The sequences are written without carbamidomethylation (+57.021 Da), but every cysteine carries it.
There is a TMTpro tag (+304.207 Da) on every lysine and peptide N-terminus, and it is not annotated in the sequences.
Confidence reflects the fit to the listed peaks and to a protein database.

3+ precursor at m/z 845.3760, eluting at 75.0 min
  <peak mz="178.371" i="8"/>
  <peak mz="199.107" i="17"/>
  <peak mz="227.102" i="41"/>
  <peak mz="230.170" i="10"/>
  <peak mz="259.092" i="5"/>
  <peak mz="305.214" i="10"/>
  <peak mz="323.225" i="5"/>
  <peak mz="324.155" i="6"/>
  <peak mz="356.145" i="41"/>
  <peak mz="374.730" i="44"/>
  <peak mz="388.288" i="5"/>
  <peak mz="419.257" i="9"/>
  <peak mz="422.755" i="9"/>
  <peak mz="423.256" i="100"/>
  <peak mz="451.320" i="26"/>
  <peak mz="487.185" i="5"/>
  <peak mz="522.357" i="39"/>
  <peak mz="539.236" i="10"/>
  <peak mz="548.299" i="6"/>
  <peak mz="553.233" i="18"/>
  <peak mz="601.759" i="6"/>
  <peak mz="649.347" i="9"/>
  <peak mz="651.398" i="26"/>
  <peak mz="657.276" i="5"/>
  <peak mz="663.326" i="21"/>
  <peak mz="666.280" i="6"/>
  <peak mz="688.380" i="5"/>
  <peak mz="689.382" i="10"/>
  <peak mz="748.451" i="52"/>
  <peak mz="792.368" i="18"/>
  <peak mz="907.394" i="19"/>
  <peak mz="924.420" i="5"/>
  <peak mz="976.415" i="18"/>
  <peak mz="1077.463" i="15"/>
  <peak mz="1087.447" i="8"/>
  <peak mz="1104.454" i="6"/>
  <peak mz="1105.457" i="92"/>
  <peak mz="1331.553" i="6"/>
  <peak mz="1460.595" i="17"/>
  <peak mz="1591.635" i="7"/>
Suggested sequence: NEDEDS[Phospho]EPEEMPPEAK 99%
Modifications: phosphorylation on S6; Calculated monoisotopic mass: 2533.1064 Da; Matched intensity: 82%; Backbone bonds with an ion: 10 of 15; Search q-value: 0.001; From protein: PEST proteolytic signal-containing nuclear protein (Pcnp, Q6P8I4); Precursor neutral mass: 2533.106 Da; Order not shown by the fragments: S6-M11
Assignments:
- 199.11: int(EP-CO)
- 227.10: int(EP)
- 259.09: int(EE)
- 305.21: cleaved tag
- 324.16: int(PPE)
- 356.15: int(EPE)
- 374.73: y4^2
- 419.26: b1
- 423.26: y5^2
- 451.32: y1
- 487.19: int(PEEM)
- 522.36: y2
- 548.30: b2
- 651.40: y3
- 663.33: b3
- 748.45: y4
- 792.37: b4
- 907.39: b5
- 976.42: b6-H3PO4
- 1105.46: b7-H3PO4
- 1331.55: b9-H3PO4
- 1460.60: b10-H3PO4
- 1591.64: b11-H3PO4

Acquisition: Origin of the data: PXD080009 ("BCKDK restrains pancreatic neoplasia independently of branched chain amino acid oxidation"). The sample material stems from Mus musculus. Pancreas ground under liquid nitrogen, lysed with SDC, S-trap tryptic digestion, TMTpro 16-plex labelling, Fe-NTA phosphopeptide enrichment, nanoLC Orbitrap Fusion Lumos with FAIMS, DDA hrMS2. The sample: material: pancreas tissue; extract: phosphopeptide enrichment (Fe-NTA). Digestion enzyme: trypsin. The fragmentation method was HCD, and the measurements were made on Orbitrap Fusion Lumos.